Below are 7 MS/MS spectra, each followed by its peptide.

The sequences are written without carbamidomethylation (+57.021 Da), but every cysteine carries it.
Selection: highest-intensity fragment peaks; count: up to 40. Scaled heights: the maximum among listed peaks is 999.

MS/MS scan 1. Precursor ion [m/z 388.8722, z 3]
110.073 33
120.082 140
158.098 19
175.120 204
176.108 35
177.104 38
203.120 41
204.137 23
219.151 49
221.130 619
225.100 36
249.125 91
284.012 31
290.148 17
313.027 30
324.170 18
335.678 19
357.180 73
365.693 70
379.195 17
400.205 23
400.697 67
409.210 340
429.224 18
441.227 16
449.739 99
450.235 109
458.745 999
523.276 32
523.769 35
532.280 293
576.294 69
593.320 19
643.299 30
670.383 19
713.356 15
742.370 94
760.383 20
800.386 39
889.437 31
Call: TFVSHFRDR
ID confidence: 0.99
Mods: none
Chemical formula: C52H77N17O14
Order not fixed by the main ion series: F6-R7
Matched peaks: 458.745 y7++; 221.130 a2; 409.210 y6++; 532.280 y8++; 175.120 y1; 120.082 imm F; 450.235 y7-NH3++; 449.739 y7-H2O++; 249.125 b2; 357.180 y5-NH3++; 365.693 y5++; 576.294 y4-NH3; 400.697 y6-NH3++; 800.386 y6-NH3; 225.100 SH internal; 523.769 y8-NH3++; 110.073 imm H; 523.276 y8-H2O++; 400.205 y6-H2O++; 593.320 y4; 324.170 VSH internal; 429.224 y3-NH3; 290.148 y2; 713.356 y5-NH3

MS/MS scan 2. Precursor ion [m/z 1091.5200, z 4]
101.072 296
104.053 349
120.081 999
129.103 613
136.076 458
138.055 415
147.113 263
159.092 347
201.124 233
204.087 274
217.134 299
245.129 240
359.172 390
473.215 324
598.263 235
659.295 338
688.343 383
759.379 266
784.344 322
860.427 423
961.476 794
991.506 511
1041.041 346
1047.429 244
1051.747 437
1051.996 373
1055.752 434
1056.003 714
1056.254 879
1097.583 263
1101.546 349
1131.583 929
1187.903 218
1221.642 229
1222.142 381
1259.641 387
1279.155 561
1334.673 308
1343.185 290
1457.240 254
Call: AAPFNNWMEGAMEDLQDTFIVHTIEEIQGLTTAHEQFK at M+1
ID confidence: 0.85
Mods: none
Chemical formula: C194H289N49O62S2
Order not fixed by the main ion series: P3-W7, M8-E13, D14-L15, T18-F19, H22-I27, G29-L30, H34-F37
Matched peaks: 120.081 imm F; 1131.583 y10; 1056.254 y36++++ 2nd isotope; 961.476 y8; 1056.003 y36++++ isotope; 129.103 y1-H2O; 1279.155 y22++; 991.506 y17++; 1055.752 y36++++; 860.427 y7; 359.172 PFN internal; 1259.641 y11; 688.343 y5; 1222.142 y21++ isotope; 104.053 imm M; 159.092 imm W; 1041.041 y18++; 659.295 PFNNW internal; 473.215 PFNN internal; 784.344 b7-NH3; 1334.673 y23-NH3++; 217.134 PF-CO internal; 101.072 imm Q; 1343.185 y23++; 759.379 y6; 1097.583 y19++; 147.113 y1; 1457.240 y25++; 245.129 PF internal; 598.263 b6-NH3; 1221.642 y21++; 1187.903 y31+++

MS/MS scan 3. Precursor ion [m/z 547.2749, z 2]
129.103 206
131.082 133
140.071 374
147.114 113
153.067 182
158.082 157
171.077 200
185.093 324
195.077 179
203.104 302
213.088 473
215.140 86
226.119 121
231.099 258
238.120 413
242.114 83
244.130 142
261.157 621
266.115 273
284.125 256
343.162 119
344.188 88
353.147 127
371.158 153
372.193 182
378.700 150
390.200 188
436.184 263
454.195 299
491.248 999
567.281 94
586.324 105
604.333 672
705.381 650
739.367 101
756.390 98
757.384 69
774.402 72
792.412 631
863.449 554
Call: ETASTLTENK
ID confidence: 0.99
Mods: none
Chemical formula: C44H76N12O20
Order not fixed by the main ion series: E1-T2
Matched peaks: 491.248 y4; 604.333 y5; 705.381 y6; 792.412 y7; 261.157 y2; 863.449 y8; 213.088 b2-H2O; 203.104 a2; 231.099 b2; 284.125 b3-H2O; 129.103 y1-H2O; 390.200 y3; 372.193 y3-H2O; 371.158 b4-H2O; 244.130 y2-NH3; 147.114 y1; 586.324 y5-H2O; 344.188 y6-H2O++; 215.140 TL internal; 774.402 y7-H2O

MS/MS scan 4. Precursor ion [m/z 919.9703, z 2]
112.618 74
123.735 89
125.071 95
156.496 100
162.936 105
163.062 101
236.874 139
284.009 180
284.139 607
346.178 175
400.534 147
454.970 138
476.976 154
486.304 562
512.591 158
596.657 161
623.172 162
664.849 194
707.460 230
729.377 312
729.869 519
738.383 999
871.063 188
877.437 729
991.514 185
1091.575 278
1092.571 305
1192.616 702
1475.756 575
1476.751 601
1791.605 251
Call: YSLPWTTLDEFPLTR
ID confidence: 0.90
Mods: none
Chemical formula: C87H127N19O25
Order not fixed by the main ion series: Y1-L3, P4-W5, T7-L8, D9-F11, P12-R15
Matched peaks: 738.383 y12++; 877.437 y7; 1192.616 y10; 284.139 PW internal; 1476.751 y12 isotope; 1475.756 y12; 486.304 y4; 729.869 y12-NH3++; 729.377 y12-H2O++; 1092.571 y9 isotope; 1091.575 y9; 346.178 b3-H2O

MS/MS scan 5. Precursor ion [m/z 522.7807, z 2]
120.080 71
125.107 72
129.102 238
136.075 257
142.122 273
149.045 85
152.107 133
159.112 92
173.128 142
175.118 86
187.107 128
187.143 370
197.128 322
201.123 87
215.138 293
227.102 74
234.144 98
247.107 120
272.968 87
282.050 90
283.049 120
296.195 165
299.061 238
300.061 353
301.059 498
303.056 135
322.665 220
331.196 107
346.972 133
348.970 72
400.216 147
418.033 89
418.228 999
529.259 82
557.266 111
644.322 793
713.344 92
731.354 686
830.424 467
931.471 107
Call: LTVSPEPSSK
ID confidence: 0.99
Mods: none
Chemical formula: C45H77N11O17
Order not fixed by the main ion series: P5-E6, P7-S8, S9-K10
Matched peaks: 418.228 y4; 644.322 y6; 731.354 y7; 830.424 y8; 187.143 a2; 197.128 b2-H2O; 215.138 b2; 129.102 y1-H2O; 322.665 y6++; 296.195 b3-H2O; 400.216 y4-H2O; 173.128 TV-CO internal; 187.107 VS internal; 931.471 y9; 234.144 y2; 713.344 y7-H2O; 159.112 VS-CO internal; 201.123 TV internal; 529.259 y5-H2O; 227.102 PE internal

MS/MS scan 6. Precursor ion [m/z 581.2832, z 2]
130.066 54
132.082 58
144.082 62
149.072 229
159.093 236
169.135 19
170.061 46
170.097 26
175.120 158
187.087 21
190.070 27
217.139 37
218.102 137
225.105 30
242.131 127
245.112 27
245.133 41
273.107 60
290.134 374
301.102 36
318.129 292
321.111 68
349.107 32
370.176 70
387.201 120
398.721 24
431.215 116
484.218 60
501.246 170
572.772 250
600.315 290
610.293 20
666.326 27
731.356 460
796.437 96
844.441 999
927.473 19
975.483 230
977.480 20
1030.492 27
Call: WMLMVNPDR
ID confidence: 0.99
Mods: none
Chemical formula: C51H80N14O13S2
Order not fixed by the main ion series: P7-D8
Matched peaks: 844.441 y7; 731.356 y6; 290.134 a2; 318.129 b2; 600.315 y5; 572.772 precursor-NH3++; 159.093 imm W; 975.483 y8; 501.246 y4; 175.120 y1; 387.201 y3; 431.215 b3; 370.176 y3-NH3; 484.218 y4-NH3; 245.133 ML internal; 217.139 ML-CO internal

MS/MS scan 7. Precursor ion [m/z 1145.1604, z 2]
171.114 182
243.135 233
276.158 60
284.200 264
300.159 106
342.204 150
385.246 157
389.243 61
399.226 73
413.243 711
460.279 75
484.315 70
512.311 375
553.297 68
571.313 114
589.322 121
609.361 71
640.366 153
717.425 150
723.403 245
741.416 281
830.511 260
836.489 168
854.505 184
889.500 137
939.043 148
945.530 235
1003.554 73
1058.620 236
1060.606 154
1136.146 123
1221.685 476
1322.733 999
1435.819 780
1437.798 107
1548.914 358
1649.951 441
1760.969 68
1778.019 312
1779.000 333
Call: AVIEVQTLITYIDLKEALEK
ID confidence: 0.99
Mods: none
Chemical formula: C105H177N23O33
Order not fixed by the main ion series: A1-V2, E19-K20
Matched peaks: 1322.733 y11; 1435.819 y12; 413.243 b4; 1221.685 y10; 1649.951 y14; 512.311 b5; 1548.914 y13; 1778.019 y15; 741.416 b7; 284.200 b3; 830.511 y7; 723.403 b7-H2O; 1058.620 y9; 945.530 y8; 243.135 IE internal; 854.505 b8; 171.114 b2; 836.489 b8-H2O; 385.246 a4; 640.366 b6; 342.204 VIE internal; 717.425 y6; 939.043 y16++; 889.500 y15++; 1136.146 precursor-H2O++; 589.322 y5; 571.313 y5-H2O; 460.279 y4; 1003.554 y17++; 484.315 a5; 1760.969 y15-NH3; 389.243 y3; 276.158 y2

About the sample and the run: The sample under study is from Homo sapiens. Peptides were produced with trypsin as the protease. Dissociation method: HCD.